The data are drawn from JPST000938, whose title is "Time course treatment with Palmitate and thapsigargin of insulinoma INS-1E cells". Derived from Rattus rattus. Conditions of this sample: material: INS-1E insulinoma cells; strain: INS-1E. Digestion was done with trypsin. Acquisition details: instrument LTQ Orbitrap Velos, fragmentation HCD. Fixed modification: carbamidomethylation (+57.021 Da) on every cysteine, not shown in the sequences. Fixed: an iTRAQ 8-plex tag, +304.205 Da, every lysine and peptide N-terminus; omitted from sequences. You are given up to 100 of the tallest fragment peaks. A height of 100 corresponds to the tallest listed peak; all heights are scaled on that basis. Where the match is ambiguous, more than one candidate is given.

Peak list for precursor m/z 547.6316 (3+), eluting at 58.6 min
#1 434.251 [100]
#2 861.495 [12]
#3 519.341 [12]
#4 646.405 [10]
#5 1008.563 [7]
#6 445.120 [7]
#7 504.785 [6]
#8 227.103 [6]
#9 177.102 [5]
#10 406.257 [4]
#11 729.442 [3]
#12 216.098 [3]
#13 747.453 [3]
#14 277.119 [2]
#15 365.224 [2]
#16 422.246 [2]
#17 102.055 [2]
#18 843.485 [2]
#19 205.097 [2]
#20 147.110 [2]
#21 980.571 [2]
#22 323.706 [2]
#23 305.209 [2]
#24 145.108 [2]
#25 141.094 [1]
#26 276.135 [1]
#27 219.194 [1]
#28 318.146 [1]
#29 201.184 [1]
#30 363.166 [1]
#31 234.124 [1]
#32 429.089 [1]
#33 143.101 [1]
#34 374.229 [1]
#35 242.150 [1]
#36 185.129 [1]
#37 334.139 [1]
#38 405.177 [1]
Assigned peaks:
- b1 +E, 434.25
- b3 +IV, 646.41
- b4 +T, 747.45
- b5 +N, 861.50
- b6 +F, 1008.56
- y2-H2O, 227.10
- b4-H2O, 729.44
- b5-H2O, 843.49
- a1, 406.26
- a2, 519.34
- a6, 980.57
- int GF-CO, 177.10
- int LA, 185.13
- int GF, 205.10
- int TN, 216.10
- int LAG, 242.15
- int AGF, 276.14
- int FE, 277.12
- int GFE, 334.14
- int TNF, 363.17
- int AGFE, 405.18
- immonium E, 102.06
- cleaved tag, 305.21
Assignment: EIVTNFLAGFEP [probable]
Formula: C70[13C]7H117N16[15N]O22
Calculated monoisotopic mass: 1639.8764 Da
Precursor mass error: -2.1 ppm
Bonds covered: 5 of 11
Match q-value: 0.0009
Measured neutral mass: 1639.873 Da
Residues the ladder does not order: I2-V3, L7-P12